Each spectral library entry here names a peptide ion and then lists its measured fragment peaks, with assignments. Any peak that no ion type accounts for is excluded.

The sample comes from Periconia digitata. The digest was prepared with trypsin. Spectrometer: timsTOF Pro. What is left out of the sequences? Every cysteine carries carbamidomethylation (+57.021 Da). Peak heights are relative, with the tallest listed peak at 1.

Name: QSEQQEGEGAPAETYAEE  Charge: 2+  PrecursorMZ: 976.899
• 277.098 → 0.027 = y2
• 348.136 → 0.039 = y3
• 465.192 → 0.039 = internal AETY
• 473.198 → 0.054 = b4
• 511.198 → 0.092 = y4
• 594.235 → 0.026 = y5-H2O
• 601.252 → 0.064 = b5
• 612.249 → 0.148 = y5
• 633.280 → 0.099 = internal PAETYA
• 730.296 → 0.186 = b6
• 741.290 → 0.128 = y6
• 794.322 → 0.083 = y7-H2O
• 891.376 → 0.050 = y8-H2O
• 899.340 → 0.029 = b8-NH3
• 909.377 → 1.000 = y8
• 916.360 → 0.206 = b8
• 973.381 → 0.095 = b9
• 980.419 → 0.051 = y9
• 1016.423 → 0.027 = a10
• 1026.405 → 0.149 = b10-H2O
• 1037.439 → 0.055 = y10
• 1044.413 → 0.866 = b10
• 1212.503 → 0.052 = b12
• 1341.547 → 0.037 = b13
• 1424.585 → 0.045 = b14-H2O
• 1425.576 → 0.082 = b14-NH3
• 1442.580 → 0.133 = b14
• 1588.605 → 0.070 = b15-NH3
• 1676.711 → 0.114 = b16
Estimated confidence: 0.99